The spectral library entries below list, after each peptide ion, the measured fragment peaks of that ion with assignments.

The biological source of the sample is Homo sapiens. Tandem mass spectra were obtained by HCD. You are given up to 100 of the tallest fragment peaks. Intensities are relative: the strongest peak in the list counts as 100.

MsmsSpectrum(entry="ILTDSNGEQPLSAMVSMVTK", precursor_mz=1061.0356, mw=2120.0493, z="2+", mass_to_charge=[1163.621,565.303,199.181,248.161,227.176,953.482,664.372,795.419,866.449,1291.684,979.026,1274.659,147.113,958.446,347.230,1477.750,941.440,940.449,478.268,813.367,129.102,978.515,599.315,1478.710,867.440,1052.508,175.119,834.308,1052.030,835.398,796.396,1591.748,734.353,939.451,120.081,215.139,845.360,304.113,684.323,916.458,1066.550,1043.497,732.275,136.076,1275.628,417.198,863.362,830.389,627.302,328.222,201.124,512.273,204.086,715.258,604.220,316.169,359.191,942.421,1421.688,226.118,714.269,700.279,443.248,609.285,230.150,923.421,1087.578,637.333,828.349,812.371,130.086,995.467,1679.805,388.148,847.412,1071.598,571.237,330.169,644.329,217.081,872.414,480.252,1293.669,197.128,899.466,629.297,500.253,810.330,1499.744,315.129,1678.802,905.384,1077.542,213.087,537.310,530.282,1479.750,243.134,717.306,1326.666], intensity=[100.0,43.0,26.6,24.5,24.1,21.8,20.0,17.4,16.7,16.6,15.7,14.6,13.5,13.2,12.9,12.5,11.2,10.7,9.8,9.4,9.2,9.1,8.7,8.7,8.3,8.2,8.1,7.9,7.8,7.6,7.5,7.4,7.4,7.1,7.0,6.9,6.9,6.8,6.8,6.7,6.5,6.4,6.4,6.3,6.3,6.3,6.2,6.2,6.1,6.1,6.1,6.1,6.0,5.9,5.5,5.0,3.6,3.5,3.5,3.5,3.4,3.4,3.3,3.3,3.3,3.3,3.3,3.2,3.2,3.1,3.1,3.0,3.0,3.0,3.0,2.9,2.9,2.9,2.9,2.8,2.8,2.8,2.7,2.6,2.6,2.6,2.5,2.5,2.5,2.5,2.5,2.5,2.4,2.4,2.4,2.4,2.4,2.3,2.3,2.3], ion=["y11","y5","a2","y2","b2","y9","y6","y7","y8","y12","","y12-NH3","y1","b9","y3","y14","","b9-H2O","y4","b8-NH3","y1-H2O","","","","","p-NH3++","","","p-H2O++","","y15++","","","y18-NH3++","","internal-LT","","internal-TDS","b7-NH3","","y10","","","","","internal-LTDS","","b8","b6-NH3","b3","internal-LS","b5-H2O","","","","","","","","internal-QP","","","b4","","y2-H2O","","","y12-H2O++","","b8-H2O","y1-NH3","y19-H2O++","y16 13C","internal-SNGE","","","","internal-LTD","b6","internal-TD","","","","internal-LT-H2O","","","internal-PLSAM","","","internal-GEQ","y16","","","","","b5","","","","b13"])
Posterior probability: 99%